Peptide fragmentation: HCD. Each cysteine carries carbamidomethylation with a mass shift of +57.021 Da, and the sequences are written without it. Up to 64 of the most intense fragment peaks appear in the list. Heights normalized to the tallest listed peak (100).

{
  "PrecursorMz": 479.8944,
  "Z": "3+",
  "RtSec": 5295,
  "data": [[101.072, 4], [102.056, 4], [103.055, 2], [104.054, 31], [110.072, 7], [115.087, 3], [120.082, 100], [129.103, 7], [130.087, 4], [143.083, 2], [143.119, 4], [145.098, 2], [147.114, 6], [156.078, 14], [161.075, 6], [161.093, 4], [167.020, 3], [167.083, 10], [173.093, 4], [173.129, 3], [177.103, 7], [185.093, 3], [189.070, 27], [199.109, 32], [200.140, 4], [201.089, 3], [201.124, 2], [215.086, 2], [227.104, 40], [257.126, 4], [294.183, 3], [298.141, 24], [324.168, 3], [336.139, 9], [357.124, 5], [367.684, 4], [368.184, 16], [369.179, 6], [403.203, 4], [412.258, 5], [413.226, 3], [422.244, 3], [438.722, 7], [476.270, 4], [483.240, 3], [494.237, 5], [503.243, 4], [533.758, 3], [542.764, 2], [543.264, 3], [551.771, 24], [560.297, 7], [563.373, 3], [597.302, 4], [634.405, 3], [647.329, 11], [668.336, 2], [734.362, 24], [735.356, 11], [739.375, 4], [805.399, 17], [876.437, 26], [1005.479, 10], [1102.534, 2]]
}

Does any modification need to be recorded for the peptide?
No, none to report.

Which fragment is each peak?
  156.078 y1
  257.126 y2
  413.226 y3
  560.297 y4
  647.329 y5
  324.168 y5++
  734.362 y6
  367.684 y6++
  805.399 y7
  403.203 y7++
  876.437 y8
  438.722 y8++
  1005.479 y9
  503.243 y9++
  1102.534 y10
  551.771 y10++
  368.184 y10+++
  189.070 b2
  336.139 b3
  543.264 y4-NH3
  494.237 y9-H2O++
  542.764 y10-H2O++
  161.075 a2
  115.087 int AA-CO
  143.083 int AA
  173.093 int EA-CO
  199.109 int PE-CO
  201.089 int EA
  227.104 int PE
  298.141 int PEA
  369.179 int PEAA
  102.056 Imm-E
  104.054 Imm-M
  110.072 Imm-H
  120.082 Imm-F

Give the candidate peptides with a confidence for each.
MGFPEAASSFRTH (confident)